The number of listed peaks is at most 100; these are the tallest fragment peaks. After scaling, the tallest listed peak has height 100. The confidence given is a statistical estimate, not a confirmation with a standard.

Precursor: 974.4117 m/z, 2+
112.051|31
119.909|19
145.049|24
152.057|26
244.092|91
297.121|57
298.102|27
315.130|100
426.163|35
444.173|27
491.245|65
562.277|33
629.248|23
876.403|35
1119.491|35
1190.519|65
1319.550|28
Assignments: 491.25 (y4), 562.28 (y5), 876.40 (y8), 1119.49 (y10), 1190.52 (y11), 1319.55 (y12), 315.13 (b3), 444.17 (b4), 629.25 (b6), 297.12 (b3-H2O), 298.10 (b3-NH3), 426.16 (b4-H2O), 244.09 (int(NE))
Top candidate: EANEANEANEANEANETK
Reliability: probable
Monoisotopic mass: 1946.8090 Da
Precursor mass error: -0.1 ppm
Cleavages seen: 8 of 17
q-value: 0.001
Organism: Drosophila melanogaster
Observed mass: 1946.809 Da
Residues the ladder does not order: E1-N3, A5-N6, N9-E10, A11-E13, N15-K18

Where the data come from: The sample was taken from Drosophila melanogaster. Digestion: trypsin. These are HCD spectra acquired on Q Exactive.